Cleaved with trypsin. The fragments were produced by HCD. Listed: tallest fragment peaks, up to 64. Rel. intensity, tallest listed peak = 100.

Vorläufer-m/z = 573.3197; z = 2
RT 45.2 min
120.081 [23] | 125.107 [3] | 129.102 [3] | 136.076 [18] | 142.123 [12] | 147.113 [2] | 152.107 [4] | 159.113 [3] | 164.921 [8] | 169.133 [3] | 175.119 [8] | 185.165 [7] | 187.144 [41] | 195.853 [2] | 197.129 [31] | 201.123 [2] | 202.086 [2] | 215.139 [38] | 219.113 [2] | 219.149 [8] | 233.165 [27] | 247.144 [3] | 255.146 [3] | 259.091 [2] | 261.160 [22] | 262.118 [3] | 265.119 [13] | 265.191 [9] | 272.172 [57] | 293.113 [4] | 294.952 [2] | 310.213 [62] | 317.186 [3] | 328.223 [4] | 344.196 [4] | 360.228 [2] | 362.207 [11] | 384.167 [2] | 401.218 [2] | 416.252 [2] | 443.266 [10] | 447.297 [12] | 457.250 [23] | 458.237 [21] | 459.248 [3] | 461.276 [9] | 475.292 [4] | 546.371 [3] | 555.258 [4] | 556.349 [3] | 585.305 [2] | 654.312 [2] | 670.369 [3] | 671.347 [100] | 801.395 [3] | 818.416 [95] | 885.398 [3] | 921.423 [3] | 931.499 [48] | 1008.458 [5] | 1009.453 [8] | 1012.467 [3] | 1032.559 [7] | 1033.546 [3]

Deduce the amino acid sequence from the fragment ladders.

Precursor m/z = 573.3197, charge = 2+, neutral mass = 1144.625 Da.

y ladder, starting at 19.018 for water plus a proton, read from the C-terminus:
y1 175.119: +156.101 = R
y2 272.172: +97.053 = P
y3 401.218: +129.046 = perhaps E
y4 458.237: +57.019 = G
y6 671.347: +213.110 = perhaps G + R, or N + V (order unknown)
y7 818.416: +147.069 = F
y8 931.499: +113.083 = L/I
From the end of the y ladder to the whole peptide (MH+): 214.13 = perhaps L/I + T (order unknown)

b ions read from the N-terminal end; the starting point is a proton (1.007):
b2 215.139: +214.132 = perhaps L/I + T (order unknown)
b3 328.223: +113.084 = L/I
b4 475.292: +147.069 = F

Result: [gap 214.132]LF[gap 213.110]G[gap 129.046]PR, incomplete where a mass is shown. Any L could be I.

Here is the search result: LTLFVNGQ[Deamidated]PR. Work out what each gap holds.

214.132: LT, 214.132 by calculation
213.110: VN, 213.111 by calculation
129.046: Q[Deamidated], 129.043 by calculation
Peptide mass: 1144.624 Da (calculated).

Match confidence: 0.85
Alternatives: LTLFVN[Deamidated]GQPR 0.10
Identified fragments (first sequence): 120.08 (Imm-F), 175.12 (y1), 187.14 (a2), 197.13 (b2-H2O), 215.14 (b2), 219.15 (internal FV-CO), 233.17 (internal LF-CO), 247.14 (internal FV), 255.15 (y2-NH3), 261.16 (internal LF), 272.17 (y2), 310.21 (b3-H2O), 328.22 (b3), 344.20 (internal TLF-H2O), 360.23 (internal LFV), 362.21 (internal TLF), 401.22 (y3), 447.30 (a4), 458.24 (y4), 461.28 (internal TLFV), 475.29 (b4), 555.26 (y5-NH3), 556.35 (b5-H2O), 671.35 (y6), 801.40 (y7-NH3), 818.42 (y7), 931.50 (y8)